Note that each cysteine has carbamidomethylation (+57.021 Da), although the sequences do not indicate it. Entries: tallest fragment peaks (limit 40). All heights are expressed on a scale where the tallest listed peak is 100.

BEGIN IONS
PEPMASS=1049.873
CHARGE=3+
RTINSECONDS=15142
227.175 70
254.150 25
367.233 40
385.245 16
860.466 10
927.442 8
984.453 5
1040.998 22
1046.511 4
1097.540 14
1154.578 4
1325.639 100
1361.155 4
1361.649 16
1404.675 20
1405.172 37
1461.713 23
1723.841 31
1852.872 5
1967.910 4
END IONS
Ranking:
#1 LLLSAPDMLLLDEPTNHLDADSVAWLER | 0.90
Modified residues: none
Elemental formula: C140H223N35O45S
Backbone bonds with an ion: 11 of 27
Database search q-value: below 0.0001
Protein: Energy-dependent translational throttle protein EttA (ettA, Q88Q24)
Protein positions: 176-203
Order taken from the database: P6-L9, P14-D19, A20-D21, S22-R28
Peak assignments: 860.466: y7 | 1046.511: y9 | 1723.841: y15 | 1852.872: y16 | 1967.910: y17 | 984.453: y17^2 | 1040.998: y18^2 | 1097.540: y19^2 | 1325.639: y23^2 | 1361.155: y24^2 | 1404.675: y25^2 | 227.175: b2 | 385.245: int. LLSA | 1405.172: y25^2 isotope

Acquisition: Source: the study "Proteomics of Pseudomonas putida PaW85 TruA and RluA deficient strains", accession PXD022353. The sample under study is from Pseudomonas putida KT2440. The proteins underwent trypsin digestion. The instrument in this experiment was LTQ Orbitrap XL.